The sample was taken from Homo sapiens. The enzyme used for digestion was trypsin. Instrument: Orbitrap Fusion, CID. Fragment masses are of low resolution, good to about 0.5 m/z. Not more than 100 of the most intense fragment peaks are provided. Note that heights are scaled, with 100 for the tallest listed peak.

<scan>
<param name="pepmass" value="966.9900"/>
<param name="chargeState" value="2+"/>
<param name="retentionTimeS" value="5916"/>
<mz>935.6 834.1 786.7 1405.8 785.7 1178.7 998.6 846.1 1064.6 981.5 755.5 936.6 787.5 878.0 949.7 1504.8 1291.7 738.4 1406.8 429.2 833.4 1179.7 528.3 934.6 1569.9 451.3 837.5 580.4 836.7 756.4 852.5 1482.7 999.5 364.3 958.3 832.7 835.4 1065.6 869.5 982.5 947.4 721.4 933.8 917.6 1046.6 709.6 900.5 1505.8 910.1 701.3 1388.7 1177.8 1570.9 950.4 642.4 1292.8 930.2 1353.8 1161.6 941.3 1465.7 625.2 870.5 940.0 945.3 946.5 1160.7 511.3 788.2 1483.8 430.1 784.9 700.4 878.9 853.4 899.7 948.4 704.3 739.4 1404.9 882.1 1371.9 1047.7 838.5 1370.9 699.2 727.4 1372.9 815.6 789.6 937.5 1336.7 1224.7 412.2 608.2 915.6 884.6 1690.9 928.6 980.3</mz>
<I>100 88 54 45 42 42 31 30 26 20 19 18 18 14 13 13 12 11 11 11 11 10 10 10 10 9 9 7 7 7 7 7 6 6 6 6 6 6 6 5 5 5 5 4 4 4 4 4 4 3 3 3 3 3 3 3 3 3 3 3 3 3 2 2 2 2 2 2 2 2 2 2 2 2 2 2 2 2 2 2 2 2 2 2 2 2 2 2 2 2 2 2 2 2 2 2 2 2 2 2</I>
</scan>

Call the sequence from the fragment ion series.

For the precursor at m/z 966.9900 in charge state 2+, the neutral mass is 1931.965 Da.

Reading from the C-terminal end, the y series starts at water plus a proton (19.018):
y1 451.3: +432.3 = K(+304.21)
y2 580.4: +129.1 = E
y3 709.6: +129.2 = E
y5 935.6: +226.0 = a gap (could be E + P, or L/I + L/I, in either order)
y6 1064.6: +129.0 = E
y7 1178.7: +114.1 = N
y8 1291.7: +113.0 = L/I
y9 1405.8: +114.1 = N
y10 1504.8: +99.0 = V
Delta mass, final y ion to intact peptide (MH+): 428.2 = an unread stretch

Starting from a proton (1.007), the b series reads from the N-terminus:
b 429.2: +428.2 = an unread stretch
b 528.3: +99.1 = V
b 642.4: +114.1 = N
b 755.5: +113.1 = L/I
b 869.5: +114.0 = N
b 998.6: +129.1 = E
b 1224.7: +226.1 = a gap (could be E + P, or L/I + L/I, in either order)
b 1353.8: +129.1 = E
b 1482.7: +128.9 = E
From the final b ion to the whole peptide (MH+ minus water): 432.3 = K(+304.21)

Reading, N- to C-terminus: [428.2 Da]VNLNE[226.1 Da]EEK[TMTpro] (unresolved stretches are given as masses). L is written for L/I.

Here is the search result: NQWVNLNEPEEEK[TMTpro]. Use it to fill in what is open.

NQW weighs 428.181, for the gap of 428.2.
PE weighs 226.095, for the gap of 226.1.
Peptide mass: 1931.955 Da (calculated).

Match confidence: firm
Explained peaks: 412.2 b_3-NH3, 429.2 b_3, 430.1 b_3 iso1, 451.3 y_1, 511.3 b_4-NH3, 528.3 b_4, 580.4 y_2, 625.2 b_5-NH3, 642.4 b_5, 709.6 y_3, 738.4 b_6-NH3, 739.4 b_6-NH3 iso1, 755.5 b_6, 756.4 b_6 iso1, 846.1 y_11^2, 852.5 b_7-NH3, 853.4 b_7-NH3 iso1, 869.5 b_7, 870.5 b_7 iso1, 910.1 y_12^2, 917.6 y_5-H2O, 935.6 y_5, 936.6 y_5 iso1, 981.5 b_8-NH3, 982.5 b_8-NH3 iso1, 998.6 b_8, 999.5 b_8 iso1, 1046.6 y_6-H2O, 1064.6 y_6, 1065.6 y_6 iso1, 1160.7 y_7-H2O, 1161.6 y_7-NH3, 1178.7 y_7, 1179.7 y_7 iso1, 1224.7 b_10, 1291.7 y_8, 1292.8 y_8 iso1, 1353.8 b_11, 1388.7 y_9-NH3, 1405.8 y_9, 1406.8 y_9 iso1, 1465.7 b_12-NH3, 1482.7 b_12, 1483.8 b_12 iso1, 1504.8 y_10, 1505.8 y_10 iso1